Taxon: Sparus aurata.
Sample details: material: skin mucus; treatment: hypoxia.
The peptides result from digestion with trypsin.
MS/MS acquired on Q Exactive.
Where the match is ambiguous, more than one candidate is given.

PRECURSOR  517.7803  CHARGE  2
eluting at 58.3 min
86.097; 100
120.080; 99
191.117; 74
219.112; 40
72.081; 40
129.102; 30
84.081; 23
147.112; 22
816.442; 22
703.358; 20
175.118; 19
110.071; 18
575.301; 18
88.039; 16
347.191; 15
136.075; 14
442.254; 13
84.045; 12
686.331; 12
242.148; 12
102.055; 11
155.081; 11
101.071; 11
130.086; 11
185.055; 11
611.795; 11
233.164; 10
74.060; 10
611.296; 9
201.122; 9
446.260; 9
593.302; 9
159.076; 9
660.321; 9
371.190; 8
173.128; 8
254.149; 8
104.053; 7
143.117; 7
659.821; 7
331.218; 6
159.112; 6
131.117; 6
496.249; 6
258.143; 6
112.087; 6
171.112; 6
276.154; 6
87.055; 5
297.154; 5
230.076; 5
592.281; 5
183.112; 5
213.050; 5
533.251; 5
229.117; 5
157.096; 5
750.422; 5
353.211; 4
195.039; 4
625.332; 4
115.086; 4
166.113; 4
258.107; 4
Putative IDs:
1. AFLQEVAEK, 99%
Calculated monoisotopic mass: 1033.5444 Da; Share of listed intensity explained: 68%; Source protein: UDP-N-acetylglucosamine pyrophosphorylase 1, like 1 (UAP1L1, A0A671YFM0); Taxon: Sparus aurata
Matched peaks: V immonium (72.081) | E-H2O immonium (84.045) | K-NH3 immonium (84.081) | L/I immonium (86.097) | Q immonium (101.071) | E immonium (102.055) | F immonium (120.080) | y1-H2O+ (129.102) | y1-NH3+ (130.086) | internal VA-CO (143.117) | y1+ (147.112) | internal VA (171.112) | a2+ (191.117) | internal EV-CO (201.122) | b2+ (219.112) | internal EV (229.117) | internal LQ (242.148) | internal QE (258.107) | y2-H2O+ (258.143) | y2+ (276.154) | y3+ (347.191) | internal LQE (371.190) | y4+ (446.260) | y5+ (575.301) | y6-NH3+ (686.331) | y6+ (703.358) | y7+ (816.442)